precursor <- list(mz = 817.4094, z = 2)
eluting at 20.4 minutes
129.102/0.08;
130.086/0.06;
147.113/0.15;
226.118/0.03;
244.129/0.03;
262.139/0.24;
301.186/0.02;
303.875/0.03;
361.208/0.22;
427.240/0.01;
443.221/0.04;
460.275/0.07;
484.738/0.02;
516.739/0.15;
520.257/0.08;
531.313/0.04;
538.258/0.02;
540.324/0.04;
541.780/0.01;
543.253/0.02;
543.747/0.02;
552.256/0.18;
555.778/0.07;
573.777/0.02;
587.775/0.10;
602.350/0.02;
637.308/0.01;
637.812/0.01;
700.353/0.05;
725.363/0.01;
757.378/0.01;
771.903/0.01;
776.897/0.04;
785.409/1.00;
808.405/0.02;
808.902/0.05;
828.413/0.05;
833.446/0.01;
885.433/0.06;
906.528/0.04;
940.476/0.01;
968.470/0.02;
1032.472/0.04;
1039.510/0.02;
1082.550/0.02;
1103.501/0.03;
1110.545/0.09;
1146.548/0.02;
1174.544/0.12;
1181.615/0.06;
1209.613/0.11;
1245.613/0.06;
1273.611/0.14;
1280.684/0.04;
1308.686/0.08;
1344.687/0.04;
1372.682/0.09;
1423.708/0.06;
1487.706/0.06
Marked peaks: y1-H2O 129.102, y1-NH3 130.086, y1 147.113, y2-H2O 244.129, y2 262.139, y3 361.208, b4 427.240, b9²⁺ 443.221, y4 460.275, b10²⁺ 516.739, y5 531.313, b5 540.324, b11-H2O²⁺ 543.253, b11-NH3²⁺ 543.747, b11²⁺ 552.256, b12²⁺ 587.775, y6 602.350, b13²⁺ 637.308, b13²⁺ M+1 637.812, b6 700.353, b7 757.378, parent-CH4SO²⁺ 785.409, parent-H2O²⁺ 808.405, parent-NH3²⁺ 808.902, b8 828.413, b9 885.433, b10-CH4SO 968.470, b10 1032.472, b11-CH4SO 1039.510, b11 1103.501, b12-CH4SO 1110.545, a12 1146.548, b12 1174.544, b13-CH4SO 1209.613, a13 1245.613, b13 1273.611, b14-CH4SO 1308.686, a14 1344.687, b14 1372.682, b15-CH4SO 1423.708, b15 1487.706
Assignment: RAAQLC(cam)GAGM(ox)AAVVDK [99%]
Mods: carbamidomethylation on C6 and oxidation on M10
Theoretical neutral mass: 1632.8076 Da
Mass error: -2.0 ppm
Explained intensity: 87%
Bonds covered: 12 of 15
Protein: Hexokinase-1 (HK1, P19367)
Position in protein: 829-844
Organism: Homo sapiens
Order not shown by the fragments: R1-Q4

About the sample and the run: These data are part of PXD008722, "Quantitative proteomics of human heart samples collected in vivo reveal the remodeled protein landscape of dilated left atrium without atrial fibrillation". The sample analysed here came from Homo sapiens. Sample conditions: material: right atrium biopsy; clinical group: mitral valve regurgitation; fraction: 2. The peptides result from digestion with trypsin. Run on Q Exactive, fragmented with HCD.